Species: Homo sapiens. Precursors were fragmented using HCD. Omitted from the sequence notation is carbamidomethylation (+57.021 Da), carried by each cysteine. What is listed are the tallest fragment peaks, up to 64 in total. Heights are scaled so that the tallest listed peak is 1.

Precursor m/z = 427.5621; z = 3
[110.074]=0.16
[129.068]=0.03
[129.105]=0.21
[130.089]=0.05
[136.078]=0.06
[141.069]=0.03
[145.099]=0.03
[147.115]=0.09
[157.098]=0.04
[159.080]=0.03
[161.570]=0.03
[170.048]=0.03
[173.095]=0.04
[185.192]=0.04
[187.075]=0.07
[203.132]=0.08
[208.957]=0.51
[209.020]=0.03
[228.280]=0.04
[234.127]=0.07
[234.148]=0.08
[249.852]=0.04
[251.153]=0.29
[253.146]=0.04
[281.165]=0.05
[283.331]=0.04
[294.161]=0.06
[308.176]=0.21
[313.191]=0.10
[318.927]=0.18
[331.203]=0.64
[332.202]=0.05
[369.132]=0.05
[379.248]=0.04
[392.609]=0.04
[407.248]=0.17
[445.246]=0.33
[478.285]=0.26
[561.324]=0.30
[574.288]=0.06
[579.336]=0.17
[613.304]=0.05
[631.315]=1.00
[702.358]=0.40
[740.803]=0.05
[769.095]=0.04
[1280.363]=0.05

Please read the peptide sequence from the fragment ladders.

The uncharged mass of the precursor at m/z 427.5621 (3+) is 1279.664 Da.

y ladder, starting at 19.018 for water plus a proton, read from the C-terminus:
y1 147.115: +128.097 = K
y2 234.148: +87.033 = S
y3 331.203: +97.055 = P
y4 445.246: +114.043 = N
y5 574.288: +129.042 = E
y6 631.315: +57.027 = G
y7 702.358: +71.043 = A
Interval from the last y ion to the full peptide (MH+): 578.31 = a gap, not read here

In the b series, reading runs from the N-terminus and begins at a proton (1.007):
b2 251.153: +250.146 = maybe H + L/I; order not shown
b3 308.176: +57.023 = G
b4 407.248: +99.072 = V
b5 478.285: +71.037 = A
b6 579.336: +101.051 = T

Together the steps give <gap 250.146>GVATAGENPSK, with each open stretch written as its mass.

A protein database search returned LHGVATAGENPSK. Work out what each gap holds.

250.146 = LH (calculated 250.143)
Its calculated mass is 1279.652 Da, and the precursor gives 1279.664.

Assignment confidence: 0.99
Fragment annotation: 110.07 (Imm-H), 129.07 (internal-AG), 129.11 (y(1)-H2O), 130.09 (y(1)-NH3), 145.10 (internal-AT-CO), 147.12 (y(1)), 157.10 (y(3)-H2O++), 159.08 (internal-GE-CO), 173.10 (internal-AT), 187.08 (internal-GE), 234.15 (y(2)), 251.15 (b(2)), 281.17 (b(6)-H2O++), 294.16 (internal-HGV), 308.18 (b(3)), 313.19 (y(3)-H2O), 331.20 (y(3)), 379.25 (a(4)), 407.25 (b(4)), 445.25 (y(4)), 478.29 (b(5)), 561.32 (b(6)-H2O), 574.29 (y(5)), 579.34 (b(6)), 613.30 (y(6)-H2O), 631.32 (y(6)), 702.36 (y(7))